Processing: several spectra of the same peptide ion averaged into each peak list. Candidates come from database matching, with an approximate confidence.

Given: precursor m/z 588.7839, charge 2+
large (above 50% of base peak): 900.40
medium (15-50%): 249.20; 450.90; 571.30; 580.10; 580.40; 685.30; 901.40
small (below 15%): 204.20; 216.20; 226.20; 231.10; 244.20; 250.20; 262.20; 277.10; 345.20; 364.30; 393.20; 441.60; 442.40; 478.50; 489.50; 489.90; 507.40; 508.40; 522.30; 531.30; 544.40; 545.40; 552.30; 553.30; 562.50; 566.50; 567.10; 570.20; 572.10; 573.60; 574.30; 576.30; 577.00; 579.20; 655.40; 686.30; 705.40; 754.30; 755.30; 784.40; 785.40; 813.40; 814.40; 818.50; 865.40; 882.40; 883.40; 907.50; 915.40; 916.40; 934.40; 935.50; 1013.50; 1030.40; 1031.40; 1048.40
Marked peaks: 244.20 is y2-H2O, 249.20 is a2, 262.20 is y2, 277.10 is b2, 364.30 is b3, 393.20 is y3, 450.90 is y7 2+, 507.40 is y8 2+, 522.30 is y4, 580.10 is precursor-H2O 2+, 655.40 is b5, 685.30 is y5, 686.30 is y5 13C, 784.40 is b6, 785.40 is b6 13C, 813.40 is y6, 814.40 is y6 13C, 882.40 is y7-H2O, 900.40 is y7, 901.40 is y7 13C, 915.40 is b7, 916.40 is b7 13C, 1030.40 is b8, 1031.40 is b8 13C
Putative IDs:
1. YISKYEMDK - very high
Molecular formula: C53H81N11O17S
Monoisotopic mass: 1175.5533 Da
Share of listed intensity explained: 64%
Bond coverage: 8 of 8
Source protein: Complement C3 (C3, P01026)
Taxon: Rattus norvegicus

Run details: Species of origin: Rattus norvegicus. Method used for fragmentation: CID. Fragments were measured at unit resolution, so match them within 0.5 m/z.